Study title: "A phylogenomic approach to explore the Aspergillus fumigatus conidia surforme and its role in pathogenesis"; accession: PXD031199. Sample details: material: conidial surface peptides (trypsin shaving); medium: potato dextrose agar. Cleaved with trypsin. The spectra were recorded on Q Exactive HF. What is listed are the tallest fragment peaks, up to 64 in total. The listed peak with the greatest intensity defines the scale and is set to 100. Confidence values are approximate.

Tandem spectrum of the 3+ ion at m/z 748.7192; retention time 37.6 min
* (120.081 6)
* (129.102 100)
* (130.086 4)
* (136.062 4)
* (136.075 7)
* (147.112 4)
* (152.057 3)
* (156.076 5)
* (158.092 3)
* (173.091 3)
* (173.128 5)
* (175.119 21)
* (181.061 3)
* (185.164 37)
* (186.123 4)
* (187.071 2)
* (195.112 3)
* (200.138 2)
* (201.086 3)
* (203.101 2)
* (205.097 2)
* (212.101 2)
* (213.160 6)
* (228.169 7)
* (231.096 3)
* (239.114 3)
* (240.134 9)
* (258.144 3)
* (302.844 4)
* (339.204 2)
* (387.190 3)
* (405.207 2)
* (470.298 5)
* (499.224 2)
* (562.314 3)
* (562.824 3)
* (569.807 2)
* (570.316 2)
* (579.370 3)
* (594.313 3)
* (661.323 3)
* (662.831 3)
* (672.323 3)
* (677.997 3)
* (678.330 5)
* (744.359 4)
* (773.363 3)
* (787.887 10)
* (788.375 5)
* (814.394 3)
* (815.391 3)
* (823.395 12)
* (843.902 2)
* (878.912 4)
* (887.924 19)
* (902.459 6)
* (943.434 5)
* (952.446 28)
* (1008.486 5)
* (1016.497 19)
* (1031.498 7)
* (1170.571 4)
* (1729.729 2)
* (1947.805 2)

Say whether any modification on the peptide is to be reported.
No, none.

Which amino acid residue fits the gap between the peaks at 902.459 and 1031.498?
Difference 129.039, in line with glutamate (E) (residue mass 129.043).

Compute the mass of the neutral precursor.
2243.136 Da, where the mass equals 3 times (m/z − 1.00728).

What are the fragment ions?
175.119,y1 +R
405.207,y3 +TE
661.323,y5 +QQ
902.459,y7 +LQ
1031.498,y8 +E
594.313,y9²⁺ +R
662.831,y10²⁺ +H
744.359,y11²⁺ +Y
787.887,y12²⁺ +S
823.395,y13²⁺ +A
887.924,y14²⁺ +E
952.446,y15²⁺ +E
1016.497,y16²⁺ +K
677.997,y16³⁺
213.160,b2 +LV
470.298,b4 +KE
158.092,y1-NH3
1170.571,y9-NH3
814.394,y13-H2O²⁺
878.912,y14-H2O²⁺
943.434,y15-H2O²⁺
185.164,a2
173.091,int(EA-CO)
201.086,int(EA)
203.101,int(TE-CO)
228.169,int(VK)
231.096,int(TE)
240.134,int(KE-H2O)
258.144,int(KE)
136.075,imm. Y
678.330,y16³⁺ M+1

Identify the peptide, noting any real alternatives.
1) LVKEEASYHRELQQQTER (confident, 99%)